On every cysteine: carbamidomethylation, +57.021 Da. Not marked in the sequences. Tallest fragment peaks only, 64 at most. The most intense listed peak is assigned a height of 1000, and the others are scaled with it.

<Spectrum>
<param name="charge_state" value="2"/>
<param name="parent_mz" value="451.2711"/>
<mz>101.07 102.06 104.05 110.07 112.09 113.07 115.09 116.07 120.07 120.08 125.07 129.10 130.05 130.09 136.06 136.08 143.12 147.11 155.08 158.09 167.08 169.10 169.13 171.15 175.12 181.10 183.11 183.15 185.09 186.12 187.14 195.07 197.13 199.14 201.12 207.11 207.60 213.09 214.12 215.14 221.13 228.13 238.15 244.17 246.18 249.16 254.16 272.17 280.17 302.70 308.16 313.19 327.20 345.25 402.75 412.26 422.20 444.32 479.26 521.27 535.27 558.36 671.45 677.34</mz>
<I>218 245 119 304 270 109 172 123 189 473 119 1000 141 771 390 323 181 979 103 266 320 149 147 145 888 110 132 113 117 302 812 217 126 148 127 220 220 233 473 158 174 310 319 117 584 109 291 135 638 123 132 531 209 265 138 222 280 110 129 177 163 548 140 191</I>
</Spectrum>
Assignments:
m/z 147.11: y1
m/z 246.18: y2
m/z 345.25: y3
m/z 444.32: y4
m/z 558.36: y5
m/z 671.45: y6
m/z 130.05: b1
m/z 129.10: y1-H2O
m/z 130.09: y1-NH3
m/z 213.09: b2-H2O
m/z 102.06: a1
m/z 313.19: internal-NVV
m/z 327.20: internal-INV
m/z 412.26: internal-NVVV
Top candidate: (+42.01)-STINVVVK
ID confidence: 0.99
Modifications: acetylation on the N-terminus
Formula: C40H72N10O13
Precursor error: -0.4 ppm
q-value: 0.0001
Source protein: Ubiquitin carboxyl-terminal hydrolase (NCU01919, Q7SH87)
Residues: 2-9
Precursor neutral mass: 900.528 Da
Residues whose order the peaks leave open: none

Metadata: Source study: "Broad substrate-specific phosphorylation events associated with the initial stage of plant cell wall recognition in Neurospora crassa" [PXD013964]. The sample was obtained from Neurospora crassa. The proteins were cleaved with trypsin. Analysis was carried out on Q Exactive.